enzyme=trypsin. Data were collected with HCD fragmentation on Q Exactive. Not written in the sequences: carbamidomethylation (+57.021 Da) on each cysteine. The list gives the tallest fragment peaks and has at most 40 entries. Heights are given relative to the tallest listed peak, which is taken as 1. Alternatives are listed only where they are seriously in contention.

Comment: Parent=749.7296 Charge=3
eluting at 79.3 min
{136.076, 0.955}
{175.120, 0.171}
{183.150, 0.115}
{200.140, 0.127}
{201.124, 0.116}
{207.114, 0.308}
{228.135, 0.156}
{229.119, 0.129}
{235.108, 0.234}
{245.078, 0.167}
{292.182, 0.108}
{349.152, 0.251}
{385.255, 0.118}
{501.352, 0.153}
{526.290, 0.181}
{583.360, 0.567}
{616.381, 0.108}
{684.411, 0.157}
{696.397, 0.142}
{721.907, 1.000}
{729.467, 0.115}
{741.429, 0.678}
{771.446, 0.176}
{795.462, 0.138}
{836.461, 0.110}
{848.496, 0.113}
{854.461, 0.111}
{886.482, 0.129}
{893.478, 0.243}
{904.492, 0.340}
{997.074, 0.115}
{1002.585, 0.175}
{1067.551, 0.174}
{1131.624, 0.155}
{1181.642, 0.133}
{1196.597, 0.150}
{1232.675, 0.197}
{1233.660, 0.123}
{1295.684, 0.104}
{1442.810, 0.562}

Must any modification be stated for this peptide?
Nope.

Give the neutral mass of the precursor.
The calculation (m/z − 1.00728) × 3 returns 2246.167 Da.

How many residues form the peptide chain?
The peptide is 19 residues long.

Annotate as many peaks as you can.
y12++ = 721.907; Imm-Y = 136.076; y12 = 1442.810; a2 = 207.114; b3 = 349.152; y15++ = 893.478; b2 = 235.108; y10 = 1232.675; y13++ = 771.446; y8 = 1002.585; y1 = 175.120; internal DE = 245.078; internal NL = 228.135; y9 = 1131.624; y4 = 501.352; internal LD = 229.119; internal NL-CO = 200.140; y3-NH3 = 385.255; internal LD-CO = 201.124; y6 = 729.467; y5 = 616.381

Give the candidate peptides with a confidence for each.
YANLDEVPLTECLLDVVKR
Assignment confidence: firm
Next best: none found

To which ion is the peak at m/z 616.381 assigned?
The peak at m/z 616.381 is assigned to y5, which represents the last 5 residues (DVVKR), charge 1+.

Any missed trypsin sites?
Number missed: 1, directly after K18.

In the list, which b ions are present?
b2 and b3.

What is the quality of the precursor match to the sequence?
Compared with the calculated m/z (749.7278), the error amounts to +2.4 ppm.